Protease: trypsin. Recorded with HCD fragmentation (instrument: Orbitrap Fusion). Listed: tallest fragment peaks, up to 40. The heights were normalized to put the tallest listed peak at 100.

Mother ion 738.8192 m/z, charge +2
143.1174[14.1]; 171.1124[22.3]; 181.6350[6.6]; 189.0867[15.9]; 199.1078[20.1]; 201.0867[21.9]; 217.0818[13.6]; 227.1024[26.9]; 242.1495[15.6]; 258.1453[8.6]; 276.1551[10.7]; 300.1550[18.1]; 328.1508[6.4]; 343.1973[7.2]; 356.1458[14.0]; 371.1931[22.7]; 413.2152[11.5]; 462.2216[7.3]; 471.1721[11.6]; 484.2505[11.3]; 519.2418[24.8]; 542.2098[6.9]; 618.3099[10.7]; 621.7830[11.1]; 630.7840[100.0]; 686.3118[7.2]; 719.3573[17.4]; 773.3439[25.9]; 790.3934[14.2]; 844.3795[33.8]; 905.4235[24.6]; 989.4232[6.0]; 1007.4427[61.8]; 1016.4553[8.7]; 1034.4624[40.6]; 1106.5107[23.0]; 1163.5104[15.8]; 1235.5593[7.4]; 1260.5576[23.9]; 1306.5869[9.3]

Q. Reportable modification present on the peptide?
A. No, none.

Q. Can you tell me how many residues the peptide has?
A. It has 14 residues.

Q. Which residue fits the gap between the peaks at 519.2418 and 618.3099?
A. The difference is 99.0681, which corresponds to valine (V), residue mass 99.0684.

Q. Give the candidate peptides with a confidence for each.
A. {"SEPEEDATVGGEEK": 0.99}

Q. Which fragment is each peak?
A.
189.0867	a2
199.1078	EP-CO internal
217.0818	b2
227.1024	EP internal
258.1453	y2-H2O
276.1551	y2
356.1458	EPE internal
462.2216	y4
471.1721	PEED internal
519.2418	y5
542.2098	PEEDA internal
618.3099	y6
621.7830	y12-H2O^2
630.7840	y12^2
719.3573	y7
790.3934	y8
905.4235	y9
1016.4553	y10-H2O
1034.4624	y10
1163.5104	y11
1260.5576	y12